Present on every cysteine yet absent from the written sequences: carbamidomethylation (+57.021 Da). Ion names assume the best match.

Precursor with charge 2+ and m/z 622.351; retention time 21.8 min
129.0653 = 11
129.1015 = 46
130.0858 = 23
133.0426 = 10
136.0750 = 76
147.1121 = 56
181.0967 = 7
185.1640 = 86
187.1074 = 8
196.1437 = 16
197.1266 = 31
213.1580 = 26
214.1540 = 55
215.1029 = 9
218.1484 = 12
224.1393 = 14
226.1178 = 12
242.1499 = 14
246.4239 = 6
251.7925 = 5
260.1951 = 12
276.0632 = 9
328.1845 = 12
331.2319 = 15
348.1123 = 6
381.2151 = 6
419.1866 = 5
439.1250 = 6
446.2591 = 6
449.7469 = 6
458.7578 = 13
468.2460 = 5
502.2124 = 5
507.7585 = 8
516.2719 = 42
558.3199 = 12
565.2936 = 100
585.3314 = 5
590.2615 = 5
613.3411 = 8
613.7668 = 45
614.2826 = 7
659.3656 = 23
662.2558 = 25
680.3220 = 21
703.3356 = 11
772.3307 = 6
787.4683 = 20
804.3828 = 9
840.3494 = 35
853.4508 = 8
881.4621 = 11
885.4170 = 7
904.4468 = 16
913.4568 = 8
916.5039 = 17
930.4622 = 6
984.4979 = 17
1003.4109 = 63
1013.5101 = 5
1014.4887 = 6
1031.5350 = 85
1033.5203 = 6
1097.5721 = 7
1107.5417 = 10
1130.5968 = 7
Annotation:
m/z 147.1121: y1 +K
m/z 260.1951: y2 +L
m/z 331.2319: y3 +A
m/z 446.2591: y4 +D
m/z 659.3656: y6 +NV
m/z 787.4683: y7 +K
m/z 916.5039: y8 +E
m/z 458.7578: y8²⁺
m/z 1031.5350: y9 +D
m/z 516.2719: y9²⁺
m/z 1130.5968: y10 +V
m/z 213.1580: b2 +LV
m/z 328.1845: b3 +D
m/z 913.4568: b8
m/z 984.4979: b9 +A
m/z 1097.5721: b10 +L
m/z 129.1015: y1-H2O
m/z 130.0858: y1-NH3
m/z 449.7469: y8-H2O²⁺
m/z 1013.5101: y9-H2O
m/z 507.7585: y9-NH3²⁺
m/z 185.1640: a2
m/z 613.3411: p-H2O²⁺
Best match: LVDEKNVDALK
Est. probability: 0.99
Molecular formula: C54H94N14O19
Calculated monoisotopic mass: 1242.6820 Da
Explained intensity: 43%
Bonds covered: 9 of 10
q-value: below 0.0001
Residues the ladder does not order: N6-V7

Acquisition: The sample was obtained from Caenorhabditis elegans. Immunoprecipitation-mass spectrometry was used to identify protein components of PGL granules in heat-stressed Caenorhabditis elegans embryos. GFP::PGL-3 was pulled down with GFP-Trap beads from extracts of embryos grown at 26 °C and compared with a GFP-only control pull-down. The sample: material: embryos; treatment: heat stress (26 °C); extract: GFP-Trap immunoprecipitation. Digestion of the proteins employed trypsin. Precursors were fragmented using HCD; instrument: Orbitrap Exploris 480.